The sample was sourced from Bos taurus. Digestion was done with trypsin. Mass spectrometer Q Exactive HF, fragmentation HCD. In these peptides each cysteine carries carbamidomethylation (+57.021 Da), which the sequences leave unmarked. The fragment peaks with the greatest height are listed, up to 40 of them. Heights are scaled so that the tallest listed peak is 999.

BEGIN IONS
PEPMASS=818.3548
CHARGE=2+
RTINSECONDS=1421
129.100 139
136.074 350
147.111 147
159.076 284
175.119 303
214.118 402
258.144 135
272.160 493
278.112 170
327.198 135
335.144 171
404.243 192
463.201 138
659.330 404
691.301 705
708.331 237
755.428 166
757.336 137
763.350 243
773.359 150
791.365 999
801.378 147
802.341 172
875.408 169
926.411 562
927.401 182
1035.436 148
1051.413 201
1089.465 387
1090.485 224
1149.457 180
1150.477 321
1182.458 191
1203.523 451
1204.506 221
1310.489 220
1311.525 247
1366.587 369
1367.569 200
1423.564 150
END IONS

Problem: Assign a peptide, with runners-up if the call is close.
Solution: VNLCDCTNPVQCR (confidence 0.99)

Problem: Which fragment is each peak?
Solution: 214.118: b2, 175.119: y1, 1149.457: y9, 335.144: y2, 773.359: y6, 463.201: y3, 327.198: b3

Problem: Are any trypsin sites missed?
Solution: No.

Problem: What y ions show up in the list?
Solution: y1, y2, y3, y6 and y9.

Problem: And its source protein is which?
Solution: Desmocollin-3 (DSC3, Q28060), residues 666 to 678.